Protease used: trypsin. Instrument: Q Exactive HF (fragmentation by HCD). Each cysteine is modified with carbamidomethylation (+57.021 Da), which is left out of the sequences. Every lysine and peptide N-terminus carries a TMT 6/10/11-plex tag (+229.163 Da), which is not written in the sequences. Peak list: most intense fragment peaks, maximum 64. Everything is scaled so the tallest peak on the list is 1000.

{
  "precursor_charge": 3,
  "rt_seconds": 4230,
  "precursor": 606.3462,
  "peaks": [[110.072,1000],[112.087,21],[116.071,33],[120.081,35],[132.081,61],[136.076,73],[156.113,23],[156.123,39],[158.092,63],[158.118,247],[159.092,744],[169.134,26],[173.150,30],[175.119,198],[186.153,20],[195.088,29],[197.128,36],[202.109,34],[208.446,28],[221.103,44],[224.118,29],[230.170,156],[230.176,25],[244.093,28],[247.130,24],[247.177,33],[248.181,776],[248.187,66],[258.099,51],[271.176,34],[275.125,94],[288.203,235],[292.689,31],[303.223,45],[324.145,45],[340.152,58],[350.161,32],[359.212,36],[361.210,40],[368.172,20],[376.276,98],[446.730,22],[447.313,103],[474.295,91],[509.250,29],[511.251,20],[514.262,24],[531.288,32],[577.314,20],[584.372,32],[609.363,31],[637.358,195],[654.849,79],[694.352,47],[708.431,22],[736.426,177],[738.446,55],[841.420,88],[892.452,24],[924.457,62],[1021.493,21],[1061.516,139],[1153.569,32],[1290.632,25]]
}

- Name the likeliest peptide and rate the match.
  * MLYVPVM(ox)PGHAK (confident, 99%)

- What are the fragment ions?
  imm(H): 110.072
imm(Y): 136.076
intact tag: 230.170
y3++: 292.689
b1: 361.210
y1: 376.276
y2: 447.313
b2: 474.295
y3: 584.372
a3: 609.363
b3: 637.358
a4: 708.431
b4: 736.426
y5: 738.446

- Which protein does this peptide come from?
  Ubiquitin-like modifier-activating enzyme 6 (UBA6, A0AVT1), residues 992 to 1003.

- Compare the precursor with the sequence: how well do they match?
  Calc. m/z 606.3454, error +1.2 ppm.